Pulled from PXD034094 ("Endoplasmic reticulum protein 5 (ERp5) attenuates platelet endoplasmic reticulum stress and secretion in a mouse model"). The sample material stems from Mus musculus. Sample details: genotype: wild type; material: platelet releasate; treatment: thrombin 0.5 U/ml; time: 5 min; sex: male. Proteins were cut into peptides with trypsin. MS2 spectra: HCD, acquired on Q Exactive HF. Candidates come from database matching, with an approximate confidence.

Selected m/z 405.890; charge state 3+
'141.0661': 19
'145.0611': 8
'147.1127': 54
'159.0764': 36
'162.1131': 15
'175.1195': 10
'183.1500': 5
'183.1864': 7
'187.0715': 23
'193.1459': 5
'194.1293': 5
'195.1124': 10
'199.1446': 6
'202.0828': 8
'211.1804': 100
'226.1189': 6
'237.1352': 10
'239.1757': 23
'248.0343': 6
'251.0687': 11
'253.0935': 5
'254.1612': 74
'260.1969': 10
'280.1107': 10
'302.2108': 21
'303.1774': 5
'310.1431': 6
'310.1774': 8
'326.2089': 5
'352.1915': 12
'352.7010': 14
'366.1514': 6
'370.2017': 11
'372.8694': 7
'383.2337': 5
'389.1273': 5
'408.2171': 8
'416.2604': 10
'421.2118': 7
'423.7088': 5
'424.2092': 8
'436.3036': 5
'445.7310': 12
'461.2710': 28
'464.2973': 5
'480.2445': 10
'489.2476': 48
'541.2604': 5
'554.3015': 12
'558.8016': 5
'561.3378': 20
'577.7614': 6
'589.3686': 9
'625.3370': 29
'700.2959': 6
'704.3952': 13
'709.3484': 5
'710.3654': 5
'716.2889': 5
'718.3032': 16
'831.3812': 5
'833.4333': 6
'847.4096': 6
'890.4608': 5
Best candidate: (+26)-VLSGEDKSNIK (65%)
Ions assigned: y1 (147.11); a2 (211.18); b2 (239.18); y2 (260.20); b3 (326.21); y6^2 (352.70); b4 (383.23); y7-H2O^2 (408.22); y8^2 (445.73); y4 (461.27); y9-H2O^2 (480.24); y9^2 (489.25); y5 (589.37); y6 (704.40); y7 (833.43); y8 (890.46)